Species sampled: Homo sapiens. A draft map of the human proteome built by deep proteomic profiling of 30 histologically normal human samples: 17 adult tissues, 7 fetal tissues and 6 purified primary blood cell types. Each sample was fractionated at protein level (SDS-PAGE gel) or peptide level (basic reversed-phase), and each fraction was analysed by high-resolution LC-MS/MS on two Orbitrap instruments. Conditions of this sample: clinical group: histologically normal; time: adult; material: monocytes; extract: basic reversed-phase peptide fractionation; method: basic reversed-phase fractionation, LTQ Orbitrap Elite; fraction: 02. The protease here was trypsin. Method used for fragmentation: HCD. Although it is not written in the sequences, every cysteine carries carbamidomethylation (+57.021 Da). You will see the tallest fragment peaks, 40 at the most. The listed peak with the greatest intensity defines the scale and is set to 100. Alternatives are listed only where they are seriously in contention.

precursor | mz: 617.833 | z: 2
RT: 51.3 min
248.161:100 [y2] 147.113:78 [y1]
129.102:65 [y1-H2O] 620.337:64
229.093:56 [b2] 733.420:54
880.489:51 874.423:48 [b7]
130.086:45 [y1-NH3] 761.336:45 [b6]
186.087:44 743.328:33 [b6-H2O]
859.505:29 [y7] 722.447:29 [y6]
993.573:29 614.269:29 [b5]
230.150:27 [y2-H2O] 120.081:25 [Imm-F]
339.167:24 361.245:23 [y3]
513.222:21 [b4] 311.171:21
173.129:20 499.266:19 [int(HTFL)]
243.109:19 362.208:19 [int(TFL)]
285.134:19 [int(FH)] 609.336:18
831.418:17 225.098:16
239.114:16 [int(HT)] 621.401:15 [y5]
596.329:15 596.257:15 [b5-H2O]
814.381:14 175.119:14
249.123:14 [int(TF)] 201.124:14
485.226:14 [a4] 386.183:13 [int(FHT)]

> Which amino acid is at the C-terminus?
It is lysine (K).

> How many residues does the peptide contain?
10 residues.

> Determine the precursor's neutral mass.
M = (m/z − 1.00728) × 2 = 1233.651 Da.

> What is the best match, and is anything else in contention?
[Carbamyl]-GQFHTFLLTK 99%

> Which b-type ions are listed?
b2, b4, b5, b6 and b7.